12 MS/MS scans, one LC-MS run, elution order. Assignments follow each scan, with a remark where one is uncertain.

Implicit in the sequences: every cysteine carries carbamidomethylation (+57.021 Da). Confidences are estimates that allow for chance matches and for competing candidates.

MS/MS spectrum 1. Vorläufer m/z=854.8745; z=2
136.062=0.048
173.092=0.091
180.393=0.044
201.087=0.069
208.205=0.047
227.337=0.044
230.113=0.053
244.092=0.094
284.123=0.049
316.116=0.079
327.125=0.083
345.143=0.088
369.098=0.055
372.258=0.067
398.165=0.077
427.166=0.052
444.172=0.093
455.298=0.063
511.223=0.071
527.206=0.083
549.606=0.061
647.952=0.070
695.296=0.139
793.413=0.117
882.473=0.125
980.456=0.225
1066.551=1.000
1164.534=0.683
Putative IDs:
1. AEDGATPSPSNET[Phospho]PKK | strong
2. AEDGATPSPS[Phospho]NETPKK | very weak
Modifications: phosphorylation on T13
Molecular formula: C67H110N19O31P
Cleavages seen: 6 of 15
Taxon: Homo sapiens
Peak labels for the first candidate:
136.062=0.048 unknown
173.092=0.091 a2
180.393=0.044 unknown
201.087=0.069 b2
208.205=0.047 unknown
227.337=0.044 unknown
230.113=0.053 GAT internal
244.092=0.094 NE internal
284.123=0.049 unknown
316.116=0.079 b3
327.125=0.083 unknown
345.143=0.088 DGAT internal
369.098=0.055 unknown
372.258=0.067 y3
398.165=0.077 unknown
427.166=0.052 unknown
444.172=0.093 b5
455.298=0.063 y4-H3PO4
511.223=0.071 unknown
527.206=0.083 b6-H2O
549.606=0.061 unknown
647.952=0.070 unknown
695.296=0.139 unknown
793.413=0.117 unknown
882.473=0.125 y8-H3PO4
980.456=0.225 y8
1066.551=1.000 y10-H3PO4
1164.534=0.683 y10

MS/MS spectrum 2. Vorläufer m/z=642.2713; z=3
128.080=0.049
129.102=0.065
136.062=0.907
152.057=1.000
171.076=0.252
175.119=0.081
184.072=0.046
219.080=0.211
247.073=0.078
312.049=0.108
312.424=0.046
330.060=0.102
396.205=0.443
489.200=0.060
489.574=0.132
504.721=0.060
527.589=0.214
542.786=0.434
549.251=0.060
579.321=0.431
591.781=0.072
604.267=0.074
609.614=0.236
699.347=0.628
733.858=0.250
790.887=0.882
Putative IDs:
1. DMNS[Phospho]PTDRHPDGYLAR | strong
Modifications: phosphorylation on S4
Molecular formula: C76H118N25O30PS
Cleavages seen: 6 of 15
Taxon: Homo sapiens
Peak labels:
128.080=0.049 unknown
129.102=0.065 unknown
136.062=0.907 unknown
152.057=1.000 unknown
171.076=0.252 unknown
175.119=0.081 y1
184.072=0.046 unknown
219.080=0.211 a2
247.073=0.078 b2
312.049=0.108 unknown
312.424=0.046 unknown
330.060=0.102 unknown
396.205=0.443 y7++
489.200=0.060 unknown
489.574=0.132 unknown
504.721=0.060 unknown
527.589=0.214 unknown
542.786=0.434 y9++
549.251=0.060 unknown
579.321=0.431 y5
591.781=0.072 y10-NH3++
604.267=0.074 unknown
609.614=0.236 parent-H3PO4+++
699.347=0.628 y12++
733.858=0.250 y13-H3PO4++
790.887=0.882 y14-H3PO4++

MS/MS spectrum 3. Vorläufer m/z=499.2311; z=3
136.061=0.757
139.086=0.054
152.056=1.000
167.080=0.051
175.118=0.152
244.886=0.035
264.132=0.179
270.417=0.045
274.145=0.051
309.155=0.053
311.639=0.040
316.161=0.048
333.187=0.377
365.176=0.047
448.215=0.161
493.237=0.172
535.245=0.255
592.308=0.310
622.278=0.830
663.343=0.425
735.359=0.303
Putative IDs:
1. S[Phospho]PPTQVAISSDSAR | very strong
Modifications: phosphorylation on S1
Molecular formula: C58H99N18O26P
Cleavages seen: 6 of 13
Taxon: Homo sapiens
Peak labels:
136.061=0.757 unknown
139.086=0.054 unknown
152.056=1.000 unknown
167.080=0.051 b2-H3PO4
175.118=0.152 y1
244.886=0.035 unknown
264.132=0.179 b3-H3PO4
270.417=0.045 unknown
274.145=0.051 unknown
309.155=0.053 unknown
311.639=0.040 y6++
316.161=0.048 y3-NH3
333.187=0.377 y3
365.176=0.047 b4-H3PO4
448.215=0.161 y4
493.237=0.172 unknown
535.245=0.255 y5
592.308=0.310 b6-H3PO4
622.278=0.830 y6
663.343=0.425 b7-H3PO4
735.359=0.303 y7

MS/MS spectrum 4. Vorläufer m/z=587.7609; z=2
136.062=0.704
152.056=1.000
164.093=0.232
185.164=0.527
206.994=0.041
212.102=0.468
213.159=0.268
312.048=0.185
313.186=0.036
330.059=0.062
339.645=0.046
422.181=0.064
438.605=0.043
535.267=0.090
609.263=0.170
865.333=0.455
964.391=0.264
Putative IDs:
1. LVVSS[Phospho]PTS[Phospho]PK | weak
2. LVVS[Phospho]SPTS[Phospho]PK | very weak
Peak labels for the first candidate:
136.062=0.704 unknown
152.056=1.000 unknown
164.093=0.232 unknown
185.164=0.527 a2
206.994=0.041 unknown
212.102=0.468 unknown
213.159=0.268 b2
312.048=0.185 unknown
313.186=0.036 y3-H3PO4
330.059=0.062 unknown
339.645=0.046 y6-H3PO4++
422.181=0.064 unknown
438.605=0.043 unknown
535.267=0.090 unknown
609.263=0.170 y5
865.333=0.455 unknown
964.391=0.264 unknown

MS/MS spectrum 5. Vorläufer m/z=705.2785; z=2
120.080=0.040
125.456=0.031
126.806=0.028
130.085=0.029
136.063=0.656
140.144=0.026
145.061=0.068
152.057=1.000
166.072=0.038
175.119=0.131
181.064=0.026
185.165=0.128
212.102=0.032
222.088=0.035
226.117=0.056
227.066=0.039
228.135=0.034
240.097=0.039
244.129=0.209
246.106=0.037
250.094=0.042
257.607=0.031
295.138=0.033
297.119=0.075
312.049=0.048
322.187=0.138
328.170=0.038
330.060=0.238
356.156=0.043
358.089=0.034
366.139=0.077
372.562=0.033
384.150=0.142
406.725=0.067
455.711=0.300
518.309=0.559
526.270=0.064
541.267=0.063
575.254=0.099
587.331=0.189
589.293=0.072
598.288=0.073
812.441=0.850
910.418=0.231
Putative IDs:
1. SGTSS[Phospho]PQS[Phospho]PVFR | weak
2. SGTS[Phospho]SPQS[Phospho]PVFR | very weak
3. SGT[Phospho]SSPQS[Phospho]PVFR | very weak
Taxon: Homo sapiens
Peak labels for the first candidate:
120.080=0.040 Imm-F
125.456=0.031 unknown
126.806=0.028 unknown
130.085=0.029 unknown
136.063=0.656 unknown
140.144=0.026 unknown
145.061=0.068 b2
152.057=1.000 unknown
166.072=0.038 unknown
175.119=0.131 y1
181.064=0.026 unknown
185.165=0.128 unknown
212.102=0.032 unknown
222.088=0.035 unknown
226.117=0.056 PQ internal
227.066=0.039 unknown
228.135=0.034 unknown
240.097=0.039 unknown
244.129=0.209 unknown
246.106=0.037 b3
250.094=0.042 unknown
257.607=0.031 unknown
295.138=0.033 unknown
297.119=0.075 unknown
312.049=0.048 unknown
322.187=0.138 y2
328.170=0.038 unknown
330.060=0.238 unknown
356.156=0.043 unknown
358.089=0.034 unknown
366.139=0.077 unknown
372.562=0.033 unknown
384.150=0.142 unknown
406.725=0.067 y7-H3PO4++
455.711=0.300 y7++
518.309=0.559 y4
526.270=0.064 unknown
541.267=0.063 unknown
575.254=0.099 unknown
587.331=0.189 y5-H3PO4
589.293=0.072 unknown
598.288=0.073 unknown
812.441=0.850 y7-H3PO4
910.418=0.231 y7

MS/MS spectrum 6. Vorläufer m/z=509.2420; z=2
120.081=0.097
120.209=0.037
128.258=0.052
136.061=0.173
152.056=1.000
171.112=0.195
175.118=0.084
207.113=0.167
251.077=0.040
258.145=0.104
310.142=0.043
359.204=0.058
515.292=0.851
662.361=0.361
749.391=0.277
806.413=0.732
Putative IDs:
1. LGSFGS[Phospho]ITR | very strong
Modifications: phosphorylation on S6
Molecular formula: C41H69N12O16P
Cleavages seen: 3 of 8
Taxon: Homo sapiens
Peak labels:
120.081=0.097 Imm-F
120.209=0.037 unknown
128.258=0.052 unknown
136.061=0.173 unknown
152.056=1.000 unknown
171.112=0.195 b2
175.118=0.084 y1
207.113=0.167 unknown
251.077=0.040 unknown
258.145=0.104 b3
310.142=0.043 unknown
359.204=0.058 unknown
515.292=0.851 y5-H3PO4
662.361=0.361 y6-H3PO4
749.391=0.277 y7-H3PO4
806.413=0.732 y8-H3PO4

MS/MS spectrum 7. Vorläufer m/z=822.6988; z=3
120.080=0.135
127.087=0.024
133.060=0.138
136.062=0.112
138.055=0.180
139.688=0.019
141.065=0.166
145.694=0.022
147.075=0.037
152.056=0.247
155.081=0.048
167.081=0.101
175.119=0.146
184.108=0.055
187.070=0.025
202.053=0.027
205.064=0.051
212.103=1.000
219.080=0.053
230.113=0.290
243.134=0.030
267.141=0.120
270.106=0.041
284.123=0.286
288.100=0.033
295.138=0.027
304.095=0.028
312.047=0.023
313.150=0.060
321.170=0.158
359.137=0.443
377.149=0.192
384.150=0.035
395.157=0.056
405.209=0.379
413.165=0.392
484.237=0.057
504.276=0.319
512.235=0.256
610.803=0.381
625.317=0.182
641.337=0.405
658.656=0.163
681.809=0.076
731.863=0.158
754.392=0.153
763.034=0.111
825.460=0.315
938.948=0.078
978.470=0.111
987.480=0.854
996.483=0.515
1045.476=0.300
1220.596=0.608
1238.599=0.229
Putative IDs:
1. GTAM[Oxidation]PGEEVLESS[Phospho]QEALHVTER | weak
2. GTAM[Oxidation]PGEEVLES[Phospho]SQEALHVTER | very weak
Taxon: Homo sapiens
Peak labels for the first candidate:
120.080=0.135 unknown
127.087=0.024 PG-CO internal
133.060=0.138 unknown
136.062=0.112 unknown
138.055=0.180 unknown
139.688=0.019 unknown
141.065=0.166 b2-H2O
145.694=0.022 unknown
147.075=0.037 unknown
152.056=0.247 unknown
155.081=0.048 PG internal
167.081=0.101 unknown
175.119=0.146 y1
184.108=0.055 unknown
187.070=0.025 GE internal
202.053=0.027 unknown
205.064=0.051 unknown
212.103=1.000 b3-H2O
219.080=0.053 AM[Oxidation] internal
230.113=0.290 b3
243.134=0.030 LE internal
267.141=0.120 unknown
270.106=0.041 unknown
284.123=0.286 PGE internal
288.100=0.033 unknown
295.138=0.027 unknown
304.095=0.028 unknown
312.047=0.023 unknown
313.150=0.060 b4-CH4SO
321.170=0.158 y5++
359.137=0.443 b4-H2O
377.149=0.192 b4
384.150=0.035 unknown
395.157=0.056 unknown
405.209=0.379 y3
413.165=0.392 PGEE internal
484.237=0.057 unknown
504.276=0.319 y4
512.235=0.256 PGEEV internal
610.803=0.381 unknown
625.317=0.182 PGEEVL internal
641.337=0.405 y5
658.656=0.163 unknown
681.809=0.076 unknown
731.863=0.158 unknown
754.392=0.153 unknown
763.034=0.111 unknown
825.460=0.315 y7
938.948=0.078 unknown
978.470=0.111 unknown
987.480=0.854 unknown
996.483=0.515 y18-H3PO4++
1045.476=0.300 y18++
1220.596=0.608 unknown
1238.599=0.229 y11-H3PO4

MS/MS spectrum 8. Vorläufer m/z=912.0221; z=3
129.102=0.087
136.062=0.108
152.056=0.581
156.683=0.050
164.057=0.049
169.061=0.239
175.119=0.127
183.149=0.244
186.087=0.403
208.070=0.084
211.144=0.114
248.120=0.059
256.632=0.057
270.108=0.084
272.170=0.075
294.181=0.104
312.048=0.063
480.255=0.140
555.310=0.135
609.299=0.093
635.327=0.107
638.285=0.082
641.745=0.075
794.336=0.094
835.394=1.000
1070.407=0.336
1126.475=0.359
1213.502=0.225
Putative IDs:
1. GQTPLTEGS[Phospho]EDLDGHS[Phospho]DPEESFAR | weak
2. GQTPLT[Phospho]EGSEDLDGHS[Phospho]DPEESFAR | very weak
Peak labels for the first candidate:
129.102=0.087 unknown
136.062=0.108 unknown
152.056=0.581 unknown
156.683=0.050 unknown
164.057=0.049 unknown
169.061=0.239 b2-NH3
175.119=0.127 y1
183.149=0.244 PL-CO internal
186.087=0.403 b2
208.070=0.084 unknown
211.144=0.114 PL internal
248.120=0.059 unknown
256.632=0.057 unknown
270.108=0.084 b3-NH3
272.170=0.075 unknown
294.181=0.104 unknown
312.048=0.063 unknown
480.255=0.140 y4
555.310=0.135 unknown
609.299=0.093 y5
635.327=0.107 unknown
638.285=0.082 unknown
641.745=0.075 unknown
794.336=0.094 unknown
835.394=1.000 y7
1070.407=0.336 y19-H3PO4++
1126.475=0.359 unknown
1213.502=0.225 unknown

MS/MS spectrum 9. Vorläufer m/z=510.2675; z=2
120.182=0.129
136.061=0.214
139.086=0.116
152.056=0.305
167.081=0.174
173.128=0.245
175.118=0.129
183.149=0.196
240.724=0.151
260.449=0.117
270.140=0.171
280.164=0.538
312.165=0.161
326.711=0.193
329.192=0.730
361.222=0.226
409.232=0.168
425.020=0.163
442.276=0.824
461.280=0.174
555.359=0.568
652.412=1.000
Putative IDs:
1. SLS[Phospho]PILPGR | strong
2. S[Phospho]LSPILPGR | very weak
Modifications: phosphorylation on S3
Molecular formula: C42H75N12O15P
Cleavages seen: 5 of 8
Taxon: Homo sapiens
Peak labels for the first candidate:
120.182=0.129 unknown
136.061=0.214 unknown
139.086=0.116 unknown
152.056=0.305 unknown
167.081=0.174 unknown
173.128=0.245 a2
175.118=0.129 y1
183.149=0.196 unknown
240.724=0.151 unknown
260.449=0.117 unknown
270.140=0.171 b3-H3PO4
280.164=0.538 unknown
312.165=0.161 y3-NH3
326.711=0.193 y6++
329.192=0.730 y3
361.222=0.226 y7-H3PO4++
409.232=0.168 unknown
425.020=0.163 unknown
442.276=0.824 y4
461.280=0.174 parent-H3PO4++
555.359=0.568 y5
652.412=1.000 y6

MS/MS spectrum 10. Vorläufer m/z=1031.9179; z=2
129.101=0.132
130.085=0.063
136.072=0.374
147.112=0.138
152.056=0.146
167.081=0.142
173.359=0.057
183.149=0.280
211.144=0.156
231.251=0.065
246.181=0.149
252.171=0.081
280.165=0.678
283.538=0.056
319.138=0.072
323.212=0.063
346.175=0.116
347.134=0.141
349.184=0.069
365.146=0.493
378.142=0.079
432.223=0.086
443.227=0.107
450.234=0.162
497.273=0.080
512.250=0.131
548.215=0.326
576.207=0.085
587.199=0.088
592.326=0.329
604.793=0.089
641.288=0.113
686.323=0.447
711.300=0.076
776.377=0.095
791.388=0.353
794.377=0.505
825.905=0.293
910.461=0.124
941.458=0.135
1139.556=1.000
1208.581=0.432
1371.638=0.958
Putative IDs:
1. ESS[Phospho]PLYS[Phospho]PTFSDSTSAVK | moderate
2. ES[Phospho]SPLYS[Phospho]PTFSDSTSAVK | very weak
Taxon: Homo sapiens
Peak labels for the first candidate:
129.101=0.132 y1-H2O
130.085=0.063 y1-NH3
136.072=0.374 unknown
147.112=0.138 y1
152.056=0.146 unknown
167.081=0.142 unknown
173.359=0.057 unknown
183.149=0.280 PL-CO internal
211.144=0.156 PL internal
231.251=0.065 unknown
246.181=0.149 y2
252.171=0.081 unknown
280.165=0.678 unknown
283.538=0.056 unknown
319.138=0.072 unknown
323.212=0.063 unknown
346.175=0.116 PTF internal
347.134=0.141 unknown
349.184=0.069 unknown
365.146=0.493 unknown
378.142=0.079 S[Phospho]PL internal
432.223=0.086 unknown
443.227=0.107 unknown
450.234=0.162 unknown
497.273=0.080 unknown
512.250=0.131 unknown
548.215=0.326 unknown
576.207=0.085 b5-H2O
587.199=0.088 unknown
592.326=0.329 y6
604.793=0.089 y12-H3PO4++
641.288=0.113 unknown
686.323=0.447 y13-H3PO4++
711.300=0.076 unknown
776.377=0.095 y8-H2O
791.388=0.353 y15-H3PO4++
794.377=0.505 y8
825.905=0.293 unknown
910.461=0.124 unknown
941.458=0.135 y9
1139.556=1.000 y11
1208.581=0.432 y12-H3PO4
1371.638=0.958 y13-H3PO4

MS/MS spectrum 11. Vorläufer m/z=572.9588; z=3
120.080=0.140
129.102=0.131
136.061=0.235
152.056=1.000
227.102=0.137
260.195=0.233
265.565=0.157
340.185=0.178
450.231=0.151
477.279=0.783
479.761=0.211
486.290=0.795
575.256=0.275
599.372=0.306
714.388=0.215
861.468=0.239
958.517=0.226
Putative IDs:
1. KT[Phospho]PPAPSPFDLPELK | strong
Modifications: phosphorylation on T2
Molecular formula: C77H122N17O25P
Cleavages seen: 6 of 14
Taxon: Homo sapiens
Peak labels:
120.080=0.140 Imm-F
129.102=0.131 y1-H2O
136.061=0.235 unknown
152.056=1.000 unknown
227.102=0.137 PE internal
260.195=0.233 y2
265.565=0.157 unknown
340.185=0.178 LPE internal
450.231=0.151 PPAPS internal
477.279=0.783 b5-H3PO4
479.761=0.211 y8++
486.290=0.795 y4
575.256=0.275 b5
599.372=0.306 y5
714.388=0.215 unknown
861.468=0.239 y7
958.517=0.226 y8

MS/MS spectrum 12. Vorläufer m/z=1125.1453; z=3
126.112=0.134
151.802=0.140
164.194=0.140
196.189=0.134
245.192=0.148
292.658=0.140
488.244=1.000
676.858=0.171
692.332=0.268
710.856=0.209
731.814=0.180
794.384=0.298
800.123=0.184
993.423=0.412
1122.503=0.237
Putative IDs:
1. S[Phospho]QLQALHIGLDSSS[Phospho]IGSGPGDAEADDGFPESR | very weak
2. S[Phospho]QLQALHIGLDS[Phospho]SSIGSGPGDAEADDGFPESR | very weak
3. S[Phospho]QLQALHIGLDSS[Phospho]SIGSGPGDAEADDGFPESR | very weak
4. S[Phospho]QLQALHIGLDSSSIGS[Phospho]GPGDAEADDGFPESR | very weak
Peak labels for the first candidate:
126.112=0.134 unknown
151.802=0.140 unknown
164.194=0.140 unknown
196.189=0.134 unknown
245.192=0.148 unknown
292.658=0.140 unknown
488.244=1.000 y4
676.858=0.171 unknown
692.332=0.268 y6
710.856=0.209 unknown
731.814=0.180 y14++
794.384=0.298 unknown
800.123=0.184 unknown
993.423=0.412 y9
1122.503=0.237 unknown

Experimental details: This one is from Homo sapiens. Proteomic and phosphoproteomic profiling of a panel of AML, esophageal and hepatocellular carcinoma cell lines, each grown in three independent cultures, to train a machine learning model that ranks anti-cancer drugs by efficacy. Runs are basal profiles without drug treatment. The sample: material: cancer cell line. The proteins had been digested by trypsin. Recorded on Q Exactive Plus.